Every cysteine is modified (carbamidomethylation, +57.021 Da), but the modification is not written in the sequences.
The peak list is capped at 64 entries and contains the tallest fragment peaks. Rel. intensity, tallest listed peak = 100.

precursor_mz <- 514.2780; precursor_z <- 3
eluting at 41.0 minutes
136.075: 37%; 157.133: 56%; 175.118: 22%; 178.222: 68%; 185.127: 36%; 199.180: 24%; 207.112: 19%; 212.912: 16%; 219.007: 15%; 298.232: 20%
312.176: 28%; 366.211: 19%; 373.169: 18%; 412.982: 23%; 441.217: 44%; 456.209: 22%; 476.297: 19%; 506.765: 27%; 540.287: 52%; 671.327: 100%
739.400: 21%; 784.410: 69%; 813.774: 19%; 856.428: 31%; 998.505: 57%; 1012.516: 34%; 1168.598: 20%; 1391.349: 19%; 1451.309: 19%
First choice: LATSGLDVIMVEHR
Confidence: high
Modifications: none
Formula: C66H113N19O21S
Bond coverage: 8 of 13
Neutral mass: 1539.812 Da
Ions assigned: {"y5": 671.33, "y6": 784.41, "y8": 998.51, "a2": 157.13, "y4": 540.29, "y3": 441.22, "b2": 185.13, "y2": 312.18, "y1": 175.12, "b8-H2O": 739.40, "SGLD internal": 373.17}

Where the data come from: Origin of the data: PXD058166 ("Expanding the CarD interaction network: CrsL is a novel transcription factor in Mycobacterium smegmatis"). Sampled organism(s): Mycolicibacterium smegmatis. Sample conditions: material: cells; genotype: CarD-FLAG; treatment: anhydrotetracycline induction; dose: 1 ng/mL anhydrotetracycline; time: stationary phase (24 h); medium: Middlebrook 7H9 with 0.2% glycerol and 0.05% Tween 80; extract: anti-FLAG immunoprecipitation eluate. Cleaved with trypsin. For these measurements the instrument was Orbitrap Fusion Lumos and fragmentation was done by HCD.